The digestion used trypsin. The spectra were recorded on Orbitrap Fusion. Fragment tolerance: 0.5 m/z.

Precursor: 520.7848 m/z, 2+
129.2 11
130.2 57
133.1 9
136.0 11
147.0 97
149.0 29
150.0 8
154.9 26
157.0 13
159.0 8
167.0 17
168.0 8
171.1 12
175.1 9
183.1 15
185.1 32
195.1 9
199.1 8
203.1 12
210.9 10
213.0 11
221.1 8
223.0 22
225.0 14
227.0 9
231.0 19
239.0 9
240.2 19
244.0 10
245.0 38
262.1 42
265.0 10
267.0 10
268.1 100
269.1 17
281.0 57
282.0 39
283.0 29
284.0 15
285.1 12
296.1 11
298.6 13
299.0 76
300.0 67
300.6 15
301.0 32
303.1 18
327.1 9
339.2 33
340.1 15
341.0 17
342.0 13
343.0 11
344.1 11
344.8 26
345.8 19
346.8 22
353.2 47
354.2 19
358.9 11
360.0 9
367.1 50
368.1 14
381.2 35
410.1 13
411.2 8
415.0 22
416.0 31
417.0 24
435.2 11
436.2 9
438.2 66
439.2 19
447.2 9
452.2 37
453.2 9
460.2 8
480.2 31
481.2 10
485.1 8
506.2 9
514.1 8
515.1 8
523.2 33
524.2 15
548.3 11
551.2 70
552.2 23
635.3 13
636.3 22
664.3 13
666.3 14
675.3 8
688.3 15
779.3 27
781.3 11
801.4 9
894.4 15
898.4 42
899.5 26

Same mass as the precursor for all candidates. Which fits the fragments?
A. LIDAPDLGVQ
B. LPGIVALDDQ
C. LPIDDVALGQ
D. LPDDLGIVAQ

(B)

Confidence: 99%
Identified fragments: 268.1 [b_3+], 147.0 [y_1+], 551.2 [b_6+], 353.2 [a_4+], 262.1 [y_2+], 381.2 [b_4+], 480.2 [b_5+], 779.3 [b_8+], 552.2 [b_6+ isotope], 240.2 [a_3+], 183.1 [a_2+], 894.4 [b_9+], 664.3 [b_7+], 481.2 [b_5+ isotope], 244.0 [y_2-H2O+]